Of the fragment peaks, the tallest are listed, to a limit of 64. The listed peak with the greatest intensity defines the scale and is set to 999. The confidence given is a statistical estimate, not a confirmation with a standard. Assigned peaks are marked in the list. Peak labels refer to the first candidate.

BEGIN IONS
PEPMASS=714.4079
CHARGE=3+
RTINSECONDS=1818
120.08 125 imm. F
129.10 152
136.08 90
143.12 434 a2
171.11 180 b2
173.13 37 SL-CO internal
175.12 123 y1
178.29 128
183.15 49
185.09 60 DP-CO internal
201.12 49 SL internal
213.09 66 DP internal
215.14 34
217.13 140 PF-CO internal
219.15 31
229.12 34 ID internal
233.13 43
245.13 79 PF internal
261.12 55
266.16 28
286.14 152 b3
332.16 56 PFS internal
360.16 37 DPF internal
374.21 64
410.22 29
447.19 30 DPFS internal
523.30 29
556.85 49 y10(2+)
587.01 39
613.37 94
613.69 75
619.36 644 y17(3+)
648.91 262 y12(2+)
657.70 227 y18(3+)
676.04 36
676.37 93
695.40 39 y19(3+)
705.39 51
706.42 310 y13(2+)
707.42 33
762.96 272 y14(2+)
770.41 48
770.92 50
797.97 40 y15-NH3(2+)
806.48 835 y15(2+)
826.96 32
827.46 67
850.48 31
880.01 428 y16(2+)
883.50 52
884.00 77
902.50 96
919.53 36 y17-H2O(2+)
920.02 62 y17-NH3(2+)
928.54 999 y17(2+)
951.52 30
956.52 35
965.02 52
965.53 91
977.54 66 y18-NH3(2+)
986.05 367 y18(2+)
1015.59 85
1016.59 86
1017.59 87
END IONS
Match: GIDPFSLDALAKEGIVALRR (0.90)
Modifications: none
Formula: C96H161N27O28
Share of listed intensity explained: 75%
Backbone bonds with an ion: 10 of 19
Protein's organism: Mus musculus
Precursor neutral mass: 2140.202 Da
Residues whose order the peaks leave open: A9-L10, A11-R19

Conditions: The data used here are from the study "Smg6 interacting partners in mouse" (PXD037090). Biological source: Mus musculus. The study asks how the NMD endonuclease SMG6 acts in male germ cells and whether it links to the chromatoid body and the piRNA pathway. Testis lysates from adult mice were immunoprecipitated with anti-SMG6, anti-SMG7 or rabbit IgG control, and the bound proteins were identified by mass spectrometry. Sample conditions: material: chromatoid body from testis; genotype: Smg6 germ-cell conditional knockout (Ngn3-Cre); extract: DDX4 immunoprecipitation (chromatoid body isolation). Peptides were produced with trypsin as the protease. These are HCD spectra acquired on LTQ Orbitrap Elite.